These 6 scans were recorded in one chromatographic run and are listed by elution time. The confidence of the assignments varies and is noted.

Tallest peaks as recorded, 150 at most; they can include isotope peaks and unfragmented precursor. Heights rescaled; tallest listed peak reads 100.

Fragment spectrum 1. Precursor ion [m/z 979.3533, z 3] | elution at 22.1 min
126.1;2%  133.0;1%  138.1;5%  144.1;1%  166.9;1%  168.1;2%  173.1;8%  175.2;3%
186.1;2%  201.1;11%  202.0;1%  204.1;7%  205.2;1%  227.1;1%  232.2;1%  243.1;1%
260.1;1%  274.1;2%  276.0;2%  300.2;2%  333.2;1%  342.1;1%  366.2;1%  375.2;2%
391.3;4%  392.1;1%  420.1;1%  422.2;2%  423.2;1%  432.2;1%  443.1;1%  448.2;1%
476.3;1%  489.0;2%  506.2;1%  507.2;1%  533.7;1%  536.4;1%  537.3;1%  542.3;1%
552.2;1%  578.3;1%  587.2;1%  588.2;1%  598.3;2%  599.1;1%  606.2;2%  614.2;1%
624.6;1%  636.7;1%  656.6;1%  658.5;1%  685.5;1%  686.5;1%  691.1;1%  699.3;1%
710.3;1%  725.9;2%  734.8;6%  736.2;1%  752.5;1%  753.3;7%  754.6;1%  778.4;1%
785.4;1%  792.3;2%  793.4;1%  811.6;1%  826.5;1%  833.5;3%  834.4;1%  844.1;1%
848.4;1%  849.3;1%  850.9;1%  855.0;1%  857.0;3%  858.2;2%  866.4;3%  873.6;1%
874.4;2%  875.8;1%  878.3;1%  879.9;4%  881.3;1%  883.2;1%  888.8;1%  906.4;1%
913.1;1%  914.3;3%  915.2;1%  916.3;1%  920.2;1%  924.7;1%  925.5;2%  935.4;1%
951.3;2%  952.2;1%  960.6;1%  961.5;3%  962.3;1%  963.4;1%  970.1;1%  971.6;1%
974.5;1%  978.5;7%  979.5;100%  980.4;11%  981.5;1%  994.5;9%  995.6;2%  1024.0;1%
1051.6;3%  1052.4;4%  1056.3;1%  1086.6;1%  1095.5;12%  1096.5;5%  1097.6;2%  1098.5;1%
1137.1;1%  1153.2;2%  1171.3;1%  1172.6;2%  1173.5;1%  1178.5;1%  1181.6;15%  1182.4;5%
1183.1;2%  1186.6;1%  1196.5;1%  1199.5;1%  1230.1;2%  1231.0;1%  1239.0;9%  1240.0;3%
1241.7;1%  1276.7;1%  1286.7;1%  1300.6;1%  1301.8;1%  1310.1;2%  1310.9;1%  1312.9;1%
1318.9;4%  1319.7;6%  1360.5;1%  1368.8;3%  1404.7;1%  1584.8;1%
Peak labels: a2 = 173.1, y1 = 175.2, b2 = 201.1, b3 = 300.2, y3 = 391.3, y3 13C = 392.1, y4 = 506.2, y9^2 = 598.3, b6-H2O = 614.2, y13^2 = 792.3, y14^2 = 857.0, y22^3 = 879.9, y15^2 = 914.3, y7 = 951.3, y7 13C = 952.2, y16^2 = 994.5, y18-H2O^2 = 1086.6, y18^2 = 1095.5, y19^2 = 1153.2, y20-H2O^2 = 1172.6, y20^2 = 1181.6, y21-H2O^2 = 1230.1, y21^2 = 1239.0, y22^2 = 1318.9, y23^2 = 1368.8
Ranked matches:
1. SLVC[+57.0215]N[+0.9840]GDSDC[+57.0215]DEDSADEDRC[+57.0215]EDSER: good, 90%
Calculated mass: 2935.0298 Da

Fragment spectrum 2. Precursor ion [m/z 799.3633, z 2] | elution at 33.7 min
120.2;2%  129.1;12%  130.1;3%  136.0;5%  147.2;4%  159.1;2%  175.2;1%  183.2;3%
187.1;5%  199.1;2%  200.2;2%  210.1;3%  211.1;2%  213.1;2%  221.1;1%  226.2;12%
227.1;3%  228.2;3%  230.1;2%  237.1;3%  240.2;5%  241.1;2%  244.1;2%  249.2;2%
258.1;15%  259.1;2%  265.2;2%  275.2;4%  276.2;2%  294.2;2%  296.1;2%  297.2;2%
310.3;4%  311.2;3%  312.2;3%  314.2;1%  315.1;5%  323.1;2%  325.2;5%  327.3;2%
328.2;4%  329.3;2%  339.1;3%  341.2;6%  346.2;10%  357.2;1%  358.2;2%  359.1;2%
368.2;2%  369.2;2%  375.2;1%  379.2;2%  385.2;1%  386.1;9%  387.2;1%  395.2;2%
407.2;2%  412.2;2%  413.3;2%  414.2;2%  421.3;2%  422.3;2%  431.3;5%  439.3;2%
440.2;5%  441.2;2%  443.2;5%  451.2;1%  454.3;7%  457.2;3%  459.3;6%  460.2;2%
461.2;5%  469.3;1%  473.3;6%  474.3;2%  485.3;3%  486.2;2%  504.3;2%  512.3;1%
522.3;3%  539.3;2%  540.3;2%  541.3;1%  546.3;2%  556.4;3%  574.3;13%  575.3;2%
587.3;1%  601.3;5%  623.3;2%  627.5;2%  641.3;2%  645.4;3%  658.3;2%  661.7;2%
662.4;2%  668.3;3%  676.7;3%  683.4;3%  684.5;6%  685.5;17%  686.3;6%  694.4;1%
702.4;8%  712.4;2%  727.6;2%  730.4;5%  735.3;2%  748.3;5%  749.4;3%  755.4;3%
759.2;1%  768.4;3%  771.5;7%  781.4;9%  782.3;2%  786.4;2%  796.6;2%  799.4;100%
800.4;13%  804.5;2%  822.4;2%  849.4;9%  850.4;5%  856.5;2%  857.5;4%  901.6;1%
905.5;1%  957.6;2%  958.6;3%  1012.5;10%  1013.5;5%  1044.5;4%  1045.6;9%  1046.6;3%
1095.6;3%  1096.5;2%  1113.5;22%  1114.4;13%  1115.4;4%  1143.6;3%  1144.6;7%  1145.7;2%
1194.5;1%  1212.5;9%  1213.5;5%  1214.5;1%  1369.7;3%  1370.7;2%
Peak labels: b2 = 129.1, imm Y = 136.0, y1 = 147.2, a3 = 230.1, b3-H2O = 240.2, b3 = 258.1, y2 = 310.3, a4 = 358.2, b4-H2O = 368.2, b4-NH3 = 369.2, b4 = 386.1, b4 13C = 387.2, a5 = 457.2, y3 = 473.3, y3 13C = 474.3, b5 = 485.3, y4 = 574.3, y4 13C = 575.3, y5 = 645.4, y12^2 = 735.3, y6 = 748.3, a8 = 822.4, y7 = 849.4, y8 = 1012.5, y8 13C = 1013.5, y9 = 1113.5, y9 13C = 1114.4, y10-H2O = 1194.5, y10 = 1212.5, y10 13C = 1213.5
Ranked matches:
1. AGEQVTYTCATYYK: firm, 99%
Calculated mass: 1596.7130 Da

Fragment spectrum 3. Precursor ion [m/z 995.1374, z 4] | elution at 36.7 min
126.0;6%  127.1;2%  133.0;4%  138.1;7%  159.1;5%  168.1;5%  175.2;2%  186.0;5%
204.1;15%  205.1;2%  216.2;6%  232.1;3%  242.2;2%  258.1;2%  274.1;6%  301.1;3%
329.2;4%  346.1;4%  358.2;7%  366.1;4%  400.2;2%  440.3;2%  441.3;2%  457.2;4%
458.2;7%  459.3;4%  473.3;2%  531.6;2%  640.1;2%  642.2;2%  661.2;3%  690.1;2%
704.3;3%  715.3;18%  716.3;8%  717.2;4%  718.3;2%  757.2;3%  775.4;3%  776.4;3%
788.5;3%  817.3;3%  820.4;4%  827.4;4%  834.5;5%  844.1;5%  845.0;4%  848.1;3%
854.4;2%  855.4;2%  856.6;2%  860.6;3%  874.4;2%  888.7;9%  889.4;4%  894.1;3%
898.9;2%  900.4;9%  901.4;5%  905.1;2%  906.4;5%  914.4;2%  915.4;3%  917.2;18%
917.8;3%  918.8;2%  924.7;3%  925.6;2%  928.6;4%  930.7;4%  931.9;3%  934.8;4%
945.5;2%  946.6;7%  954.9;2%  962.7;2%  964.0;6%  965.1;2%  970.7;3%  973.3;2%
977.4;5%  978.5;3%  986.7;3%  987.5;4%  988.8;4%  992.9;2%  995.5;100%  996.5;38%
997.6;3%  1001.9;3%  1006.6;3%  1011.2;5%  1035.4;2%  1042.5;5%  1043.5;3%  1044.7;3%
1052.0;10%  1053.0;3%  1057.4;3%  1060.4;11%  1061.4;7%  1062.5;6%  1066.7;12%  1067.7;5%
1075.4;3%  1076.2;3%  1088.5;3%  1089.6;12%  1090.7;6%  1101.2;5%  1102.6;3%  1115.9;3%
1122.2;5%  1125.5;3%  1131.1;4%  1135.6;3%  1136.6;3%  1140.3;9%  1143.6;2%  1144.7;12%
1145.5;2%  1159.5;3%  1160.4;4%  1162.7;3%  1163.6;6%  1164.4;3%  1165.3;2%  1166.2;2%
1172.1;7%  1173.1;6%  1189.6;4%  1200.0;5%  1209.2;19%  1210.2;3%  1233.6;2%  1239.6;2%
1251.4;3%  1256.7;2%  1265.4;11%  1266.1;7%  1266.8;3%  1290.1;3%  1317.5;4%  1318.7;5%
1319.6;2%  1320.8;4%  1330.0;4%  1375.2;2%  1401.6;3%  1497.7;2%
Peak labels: a1 = 133.0, imm W = 159.1, y1 = 175.2, y2 = 232.1, b2 = 258.1, y6^2 = 358.2, y4 = 458.2, b5 = 661.2, b12^2 = 704.3, y6 = 715.3, y6 13C = 716.3, b7 = 775.4, b8 = 874.4, y8 = 900.4, y8 13C = 901.4, y9 = 1060.4, y9 13C = 1061.4, b20^2 = 1143.6, y31^3 = 1144.7, y10 = 1159.5, b21^2 = 1172.1, b22^2 = 1265.4, y12 = 1317.5
Ranked matches:
1. C[+57.0215]PC[+57.0215]QN[+0.9840]GGVC[+57.0215]HHVTGEC[+57.0215]SC[+57.0215]PSGWMGTVC[+57.0215]GQPC[+57.0215]PEGR via the M+1 peak: good, 85%
2. anything else: speculative, 15%
Calculated mass: 3975.5191 Da

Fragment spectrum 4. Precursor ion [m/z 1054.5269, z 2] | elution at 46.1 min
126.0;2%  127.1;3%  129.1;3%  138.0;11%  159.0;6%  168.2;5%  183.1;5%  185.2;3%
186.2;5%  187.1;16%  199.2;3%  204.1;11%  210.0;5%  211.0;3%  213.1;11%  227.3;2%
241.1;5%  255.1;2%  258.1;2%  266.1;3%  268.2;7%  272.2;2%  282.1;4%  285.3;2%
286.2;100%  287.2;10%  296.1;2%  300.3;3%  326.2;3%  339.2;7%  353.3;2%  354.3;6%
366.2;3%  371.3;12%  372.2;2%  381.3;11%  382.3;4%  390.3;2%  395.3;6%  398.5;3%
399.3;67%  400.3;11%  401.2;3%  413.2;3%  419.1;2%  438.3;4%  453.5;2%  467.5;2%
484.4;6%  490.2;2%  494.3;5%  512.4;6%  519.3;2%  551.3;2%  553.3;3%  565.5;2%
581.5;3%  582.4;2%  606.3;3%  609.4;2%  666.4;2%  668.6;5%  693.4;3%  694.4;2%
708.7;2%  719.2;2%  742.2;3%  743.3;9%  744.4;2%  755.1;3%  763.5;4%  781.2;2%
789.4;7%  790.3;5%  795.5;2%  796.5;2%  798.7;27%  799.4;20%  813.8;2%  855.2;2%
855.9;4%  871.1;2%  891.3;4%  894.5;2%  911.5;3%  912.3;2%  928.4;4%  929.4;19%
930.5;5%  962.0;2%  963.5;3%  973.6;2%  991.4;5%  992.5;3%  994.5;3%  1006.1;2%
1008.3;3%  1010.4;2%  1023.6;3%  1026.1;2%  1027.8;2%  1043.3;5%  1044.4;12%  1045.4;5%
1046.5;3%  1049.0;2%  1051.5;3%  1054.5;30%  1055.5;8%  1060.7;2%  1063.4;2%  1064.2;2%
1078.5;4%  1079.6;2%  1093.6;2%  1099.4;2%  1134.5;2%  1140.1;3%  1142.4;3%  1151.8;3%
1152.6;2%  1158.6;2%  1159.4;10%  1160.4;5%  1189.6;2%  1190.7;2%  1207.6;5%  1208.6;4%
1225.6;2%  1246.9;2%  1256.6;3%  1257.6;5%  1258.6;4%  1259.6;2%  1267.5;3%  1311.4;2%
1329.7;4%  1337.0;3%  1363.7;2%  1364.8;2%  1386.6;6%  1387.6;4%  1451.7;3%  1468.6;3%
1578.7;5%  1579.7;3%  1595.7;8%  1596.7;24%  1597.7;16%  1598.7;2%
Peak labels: y1-H2O = 129.1, a2 = 159.0, b2 = 187.1, b3-H2O = 268.2, b3 = 286.2, a4 = 371.3, b4-H2O = 381.3, b4-H2O 13C = 382.3, y3 = 390.3, b4 = 399.3, b4 13C = 400.3, a5 = 484.4, b5-H2O = 494.3, b5 = 512.4, y4 = 519.3, a6 = 581.5, y5 = 606.3, b6 = 609.4, y6 = 743.3, y6 13C = 744.4, y15^2 = 798.7, y8 = 929.4, y8 13C = 930.5, y9 = 1044.4, y9 13C = 1045.4, y10-NH3 = 1142.4, y10 = 1159.4, y10 13C = 1160.4, y13 = 1386.6, y13 13C = 1387.6, y15-H2O = 1578.7, y15 = 1596.7, y15 13C = 1597.7
Ranked matches:
1. SVVLIPLGAVDDGEHSQ[+0.9840]NEK: fair, 70%
2. SVVLIPLGAVDDGEHSQN[+0.9840]EK: speculative, 10%
3. anything else: speculative, 20%
The doubt is over which residue is modified.

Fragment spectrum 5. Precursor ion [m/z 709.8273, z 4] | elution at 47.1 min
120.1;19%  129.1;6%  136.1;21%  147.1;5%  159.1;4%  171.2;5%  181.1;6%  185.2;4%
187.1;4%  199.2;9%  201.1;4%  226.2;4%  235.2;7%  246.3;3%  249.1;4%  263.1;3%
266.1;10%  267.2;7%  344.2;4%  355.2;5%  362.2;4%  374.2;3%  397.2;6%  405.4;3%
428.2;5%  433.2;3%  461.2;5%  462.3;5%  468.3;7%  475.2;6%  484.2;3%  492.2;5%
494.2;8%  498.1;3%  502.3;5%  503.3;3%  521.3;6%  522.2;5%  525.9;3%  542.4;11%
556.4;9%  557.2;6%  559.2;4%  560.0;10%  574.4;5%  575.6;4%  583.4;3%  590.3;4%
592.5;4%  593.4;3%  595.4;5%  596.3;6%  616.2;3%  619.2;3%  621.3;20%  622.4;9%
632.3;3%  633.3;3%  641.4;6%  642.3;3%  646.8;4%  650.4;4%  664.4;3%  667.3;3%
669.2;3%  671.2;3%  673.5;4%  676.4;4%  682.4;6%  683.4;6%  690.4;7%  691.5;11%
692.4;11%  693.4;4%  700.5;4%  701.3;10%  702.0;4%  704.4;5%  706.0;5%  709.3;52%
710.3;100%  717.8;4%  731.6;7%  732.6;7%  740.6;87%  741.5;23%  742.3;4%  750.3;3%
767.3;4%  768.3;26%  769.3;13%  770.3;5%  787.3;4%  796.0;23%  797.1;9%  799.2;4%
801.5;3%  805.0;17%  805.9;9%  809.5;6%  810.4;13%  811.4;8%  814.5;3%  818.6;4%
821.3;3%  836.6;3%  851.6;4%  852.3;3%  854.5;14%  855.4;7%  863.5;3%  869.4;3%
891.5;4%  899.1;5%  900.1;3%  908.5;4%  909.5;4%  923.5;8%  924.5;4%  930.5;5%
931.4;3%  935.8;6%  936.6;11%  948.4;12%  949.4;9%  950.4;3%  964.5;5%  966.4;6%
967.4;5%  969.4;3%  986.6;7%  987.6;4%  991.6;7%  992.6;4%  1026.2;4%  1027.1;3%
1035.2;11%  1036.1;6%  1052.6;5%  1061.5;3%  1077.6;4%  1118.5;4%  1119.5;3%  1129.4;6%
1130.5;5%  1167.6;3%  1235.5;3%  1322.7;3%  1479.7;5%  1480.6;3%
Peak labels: imm F = 120.1, imm Y = 136.1, y1 = 147.1, b4 = 492.2, y12^3 = 494.2, y4 = 521.3, b5 = 621.3, b5 13C = 622.4, y5 = 650.4, y17^3 = 690.4, y12-H2O^2 = 731.6, y12^2 = 740.6, b6 = 768.3, b6 13C = 769.3, y13-H2O^2 = 796.0, y13^2 = 805.0, y6 = 810.4, y6 13C = 811.4, y14^2 = 854.5, y7 = 923.5, y7 13C = 924.5, b8-H2O or b16-H2O^2 = 948.4, b8 = 966.4, b8 13C = 967.4, y16^2 = 986.6, y17^2 = 1035.2, y8 = 1052.6, b9 = 1129.4, b9 13C = 1130.5, y9 = 1167.6, y12 = 1479.7, y12 13C = 1480.6
Ranked matches:
1. HQ[+0.9840]PQEFPTYVEPTNDEIC[+57.0215]EAFRK: tentative, 50%
2. HQPQ[+0.9840]EFPTYVEPTNDEIC[+57.0215]EAFRK: tentative, 45%
The doubt is over which residue is modified.

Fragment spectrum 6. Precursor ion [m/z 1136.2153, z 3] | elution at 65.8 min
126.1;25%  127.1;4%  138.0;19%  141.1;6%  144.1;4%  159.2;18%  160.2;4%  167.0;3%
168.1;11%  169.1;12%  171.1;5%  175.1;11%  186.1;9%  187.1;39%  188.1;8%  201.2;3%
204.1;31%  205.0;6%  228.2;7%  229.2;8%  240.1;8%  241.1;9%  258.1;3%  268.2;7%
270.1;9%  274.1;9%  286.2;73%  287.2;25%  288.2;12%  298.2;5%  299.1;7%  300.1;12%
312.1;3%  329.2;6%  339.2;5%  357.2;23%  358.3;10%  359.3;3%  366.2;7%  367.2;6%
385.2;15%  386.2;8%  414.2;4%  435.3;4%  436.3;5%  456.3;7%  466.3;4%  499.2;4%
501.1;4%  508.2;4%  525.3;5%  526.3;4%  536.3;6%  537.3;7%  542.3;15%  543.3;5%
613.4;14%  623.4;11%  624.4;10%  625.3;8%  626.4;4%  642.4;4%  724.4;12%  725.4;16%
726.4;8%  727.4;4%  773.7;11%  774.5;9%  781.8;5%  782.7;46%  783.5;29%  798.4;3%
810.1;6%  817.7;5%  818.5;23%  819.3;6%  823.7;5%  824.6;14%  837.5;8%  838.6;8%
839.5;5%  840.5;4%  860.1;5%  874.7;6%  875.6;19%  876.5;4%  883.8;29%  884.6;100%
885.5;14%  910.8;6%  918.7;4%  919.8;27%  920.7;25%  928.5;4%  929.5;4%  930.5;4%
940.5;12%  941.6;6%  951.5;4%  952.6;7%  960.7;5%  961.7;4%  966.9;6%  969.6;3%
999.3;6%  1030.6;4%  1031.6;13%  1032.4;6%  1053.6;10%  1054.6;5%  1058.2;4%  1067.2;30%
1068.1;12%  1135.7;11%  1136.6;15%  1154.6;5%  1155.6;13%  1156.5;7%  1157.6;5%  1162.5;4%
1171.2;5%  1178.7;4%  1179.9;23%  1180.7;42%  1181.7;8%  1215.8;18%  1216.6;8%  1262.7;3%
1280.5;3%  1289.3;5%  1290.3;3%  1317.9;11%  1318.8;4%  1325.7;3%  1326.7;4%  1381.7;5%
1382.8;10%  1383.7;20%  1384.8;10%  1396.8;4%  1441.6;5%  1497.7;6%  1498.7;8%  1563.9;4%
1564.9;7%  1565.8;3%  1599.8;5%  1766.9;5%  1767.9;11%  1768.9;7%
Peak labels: y1 = 175.1, b2 = 229.2, y2 = 274.1, b3 = 300.1, a4 = 385.2, y5 = 542.3, y5 13C = 543.3, y6 = 613.4, b6 = 642.4, y16^2 = 818.5, y17^2 = 883.8, y9 = 940.5, y9 13C = 941.6, y10 = 1053.6, y10 13C = 1054.6, y21^2 = 1067.2, y23^2 = 1179.9, y24^2 = 1215.8, y25^2 = 1289.3, y26^2 = 1317.9, y14 = 1441.6, y29^2 = 1497.7, y17 = 1766.9
Ranked matches:
1. VQ[+0.9840]ALNDMGFAPEPAVVMGHSGEDLPMVAPGNVR: tentative, 50%
2. VQALN[+0.9840]DMGFAPEPAVVMGHSGEDLPMVAPGNVR: speculative, 5%
3. anything else: tentative, 45%
The doubt is over which residue is modified.

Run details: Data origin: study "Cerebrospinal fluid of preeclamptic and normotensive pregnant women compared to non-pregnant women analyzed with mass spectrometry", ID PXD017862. The origin of the sample is Homo sapiens. Experimental condition: material: cerebrospinal fluid; clinical group: non-pregnant. Protease for the digest: trypsin. Acquisition: HCD on Orbitrap Fusion Lumos. Fragments were measured at unit resolution, so match them within 0.5 m/z.